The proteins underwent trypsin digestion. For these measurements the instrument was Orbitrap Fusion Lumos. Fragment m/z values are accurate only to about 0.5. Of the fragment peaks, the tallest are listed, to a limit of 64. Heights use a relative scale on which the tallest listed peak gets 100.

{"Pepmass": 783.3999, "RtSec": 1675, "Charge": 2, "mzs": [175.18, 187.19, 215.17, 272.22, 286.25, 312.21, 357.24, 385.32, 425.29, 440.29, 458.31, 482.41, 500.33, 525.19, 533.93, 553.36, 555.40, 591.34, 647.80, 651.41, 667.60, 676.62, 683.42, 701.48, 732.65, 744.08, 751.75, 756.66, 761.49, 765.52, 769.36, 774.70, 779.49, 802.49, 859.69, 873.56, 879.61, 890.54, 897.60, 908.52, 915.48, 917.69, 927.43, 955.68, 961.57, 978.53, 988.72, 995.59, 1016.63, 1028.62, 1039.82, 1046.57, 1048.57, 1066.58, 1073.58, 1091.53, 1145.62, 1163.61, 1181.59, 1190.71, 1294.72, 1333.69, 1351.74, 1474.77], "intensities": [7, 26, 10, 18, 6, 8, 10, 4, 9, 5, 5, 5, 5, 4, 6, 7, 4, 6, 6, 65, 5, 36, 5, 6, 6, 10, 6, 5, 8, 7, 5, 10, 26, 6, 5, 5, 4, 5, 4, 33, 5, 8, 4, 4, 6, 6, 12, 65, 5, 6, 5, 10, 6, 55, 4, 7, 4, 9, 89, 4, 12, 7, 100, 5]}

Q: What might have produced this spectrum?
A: TIGLDASEQPELHR
Confidence: confident, 99%

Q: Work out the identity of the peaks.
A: [(175.18, "y1"), (187.19, "a2"), (215.17, "b2"), (272.22, "b3"), (312.21, "y2"), (357.24, "a4"), (385.32, "b4"), (425.29, "y3"), (482.41, "b5-H2O"), (500.33, "b5"), (533.93, "y9(2+)"), (553.36, "b6-H2O"), (591.34, "y10(2+)"), (647.80, "y11(2+)"), (651.41, "y5"), (676.62, "y12(2+)"), (761.49, "y6-H2O"), (769.36, "b8-H2O"), (774.70, "p-H2O(2+)"), (779.49, "y6"), (890.54, "y7-H2O"), (897.60, "b9-H2O"), (908.52, "y7"), (915.48, "b9"), (978.53, "y8-NH3"), (995.59, "y8"), (1048.57, "y9-H2O"), (1066.58, "y9"), (1163.61, "y10-H2O"), (1181.59, "y10"), (1294.72, "y11"), (1333.69, "y12-H2O"), (1351.74, "y12")]

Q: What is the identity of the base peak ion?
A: Identity of m/z 1351.74: y12 - the last 12 residues (GLDASEQPELHR), charge 1+.

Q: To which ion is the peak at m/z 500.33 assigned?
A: The peak at m/z 500.33 comes from b5, that is, the first 5 residues (TIGLD), charge 1+.

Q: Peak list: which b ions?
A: b2, b3, b4, b5 and b9.

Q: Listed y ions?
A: y1, y2, y3, y5, y6, y7, y8, y9, y10, y11 and y12.